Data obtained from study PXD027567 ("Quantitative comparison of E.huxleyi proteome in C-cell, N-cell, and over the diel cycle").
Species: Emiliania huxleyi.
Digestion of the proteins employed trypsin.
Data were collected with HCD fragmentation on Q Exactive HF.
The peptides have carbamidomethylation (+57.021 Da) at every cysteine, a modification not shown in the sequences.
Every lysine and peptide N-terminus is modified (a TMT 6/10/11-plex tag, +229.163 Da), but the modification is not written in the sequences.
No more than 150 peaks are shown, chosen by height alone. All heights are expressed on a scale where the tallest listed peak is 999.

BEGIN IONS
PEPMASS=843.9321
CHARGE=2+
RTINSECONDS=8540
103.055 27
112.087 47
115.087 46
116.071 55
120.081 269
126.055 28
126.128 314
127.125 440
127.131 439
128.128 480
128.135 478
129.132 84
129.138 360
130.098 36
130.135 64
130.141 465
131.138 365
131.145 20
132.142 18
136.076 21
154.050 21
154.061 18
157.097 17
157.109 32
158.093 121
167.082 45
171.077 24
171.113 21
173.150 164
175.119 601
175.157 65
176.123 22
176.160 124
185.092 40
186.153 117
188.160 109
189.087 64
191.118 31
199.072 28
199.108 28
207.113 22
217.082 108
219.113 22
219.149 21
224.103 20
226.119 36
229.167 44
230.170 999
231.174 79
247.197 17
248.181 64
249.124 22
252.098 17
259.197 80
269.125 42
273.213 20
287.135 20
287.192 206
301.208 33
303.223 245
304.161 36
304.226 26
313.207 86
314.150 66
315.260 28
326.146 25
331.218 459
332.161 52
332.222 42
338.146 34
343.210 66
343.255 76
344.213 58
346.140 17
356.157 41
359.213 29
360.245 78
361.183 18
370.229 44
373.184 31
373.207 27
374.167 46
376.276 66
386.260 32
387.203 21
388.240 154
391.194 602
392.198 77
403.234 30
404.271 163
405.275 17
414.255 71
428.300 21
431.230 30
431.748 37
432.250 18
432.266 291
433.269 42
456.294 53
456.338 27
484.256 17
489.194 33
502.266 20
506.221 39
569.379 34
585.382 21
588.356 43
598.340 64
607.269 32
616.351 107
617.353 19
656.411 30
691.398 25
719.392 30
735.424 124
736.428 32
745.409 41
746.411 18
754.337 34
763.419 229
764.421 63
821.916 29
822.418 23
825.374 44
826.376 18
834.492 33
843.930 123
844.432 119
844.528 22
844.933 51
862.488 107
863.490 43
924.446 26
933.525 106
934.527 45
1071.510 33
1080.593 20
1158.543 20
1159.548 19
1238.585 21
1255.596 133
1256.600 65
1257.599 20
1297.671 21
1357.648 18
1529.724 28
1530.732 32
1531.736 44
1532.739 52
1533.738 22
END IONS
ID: TTPSFVAFTDSER [99%]
Modifications: only the fixed ones; Elemental formula: C72[13C]4H116N17[15N]O25; Mass error: +2.0 ppm; Intensity explained: 77%; Cleavages seen: 12 of 12
Peak identities: {"175.119": "y1", "304.161": "y2", "391.194": "y3", "506.221": "y4", "607.269": "y5", "754.337": "y6", "825.374": "y7", "924.446": "y8", "1071.510": "y9", "1158.543": "y10", "1255.596": "y11", "331.218": "b1", "432.266": "b2", "616.351": "b4", "763.419": "b5", "862.488": "b6", "933.525": "b7", "1080.593": "b8", "157.109": "y1-H2O", "158.093": "y1-NH3", "287.135": "y2-NH3", "373.184": "y3-H2O", "374.167": "y3-NH3", "489.194": "y4-NH3", "414.255": "b2-H2O", "598.340": "b4-H2O", "745.409": "b5-H2O", "303.223": "a1", "404.271": "a2", "588.356": "a4", "735.424": "a5", "834.492": "a6", "843.930": "prec^2", "157.097": "PS-CO internal", "167.082": "PS-H2O internal", "171.113": "VA internal", "185.092": "PS internal", "189.087": "TD-CO internal", "191.118": "AF-CO internal", "199.072": "TD-H2O internal", "199.108": "TP internal", "217.082": "TD internal", "219.113": "AF internal", "249.124": "FT internal", "314.150": "PSF-H2O internal", "332.161": "PSF internal", "431.230": "PSFV internal", "502.266": "PSFVA internal", "112.087": "R-NH3 immonium", "120.081": "F immonium", "230.170": "intact tag", "126.128": "reporter", "127.125": "reporter", "127.131": "reporter", "128.128": "reporter", "128.135": "reporter", "129.132": "reporter", "129.138": "reporter", "130.135": "reporter", "130.141": "reporter", "131.138": "reporter", "131.145": "reporter", "132.142": "reporter 13C", "176.123": "y1 13C", "231.174": "intact tag 13C", "304.226": "a1 13C", "332.222": "b1 13C", "392.198": "y3 13C", "405.275": "a2 13C", "433.269": "b2 13C", "617.353": "b4 13C", "736.428": "a5 13C", "746.411": "b5-H2O 13C", "764.421": "b5 13C", "826.376": "y7 13C", "844.432": "prec^2 13C", "844.933": "prec^2 13C2", "863.490": "b6 13C", "934.527": "b7 13C", "1159.548": "y10 13C", "1256.600": "y11 13C", "1257.599": "y11 13C2"}